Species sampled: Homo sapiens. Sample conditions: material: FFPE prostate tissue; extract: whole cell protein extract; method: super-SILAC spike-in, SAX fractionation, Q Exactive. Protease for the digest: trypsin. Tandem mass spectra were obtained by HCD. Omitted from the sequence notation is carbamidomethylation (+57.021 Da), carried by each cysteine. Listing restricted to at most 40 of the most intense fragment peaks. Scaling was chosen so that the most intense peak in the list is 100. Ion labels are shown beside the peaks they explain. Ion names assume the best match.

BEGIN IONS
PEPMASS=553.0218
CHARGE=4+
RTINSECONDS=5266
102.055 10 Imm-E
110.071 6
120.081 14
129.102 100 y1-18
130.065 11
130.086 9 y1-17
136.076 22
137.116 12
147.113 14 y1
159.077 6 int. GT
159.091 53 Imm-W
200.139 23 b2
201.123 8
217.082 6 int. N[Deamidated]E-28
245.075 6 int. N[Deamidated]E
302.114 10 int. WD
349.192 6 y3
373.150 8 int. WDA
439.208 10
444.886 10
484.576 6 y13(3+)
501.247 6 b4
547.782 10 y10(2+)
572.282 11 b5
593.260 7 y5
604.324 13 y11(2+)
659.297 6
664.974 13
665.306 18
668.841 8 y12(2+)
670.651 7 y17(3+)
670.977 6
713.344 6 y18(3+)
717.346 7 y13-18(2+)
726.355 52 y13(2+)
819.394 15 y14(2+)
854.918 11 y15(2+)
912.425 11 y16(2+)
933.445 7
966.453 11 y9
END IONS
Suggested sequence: AKWDAWN[Deamidated]ELKGTSKEDAMK [99%]
Calculated mass: 2208.0521 Da | Matched intensity: 75% | Backbone bonds with an ion: 13 of 18 | From protein: Acyl-CoA-binding protein (DBI, P07108) | Position in protein: 54-72 | Taxon: Homo sapiens | Precursor neutral mass: 2208.058 Da | Stretches of unproven order: G11-K14, E15-D16, A17-M18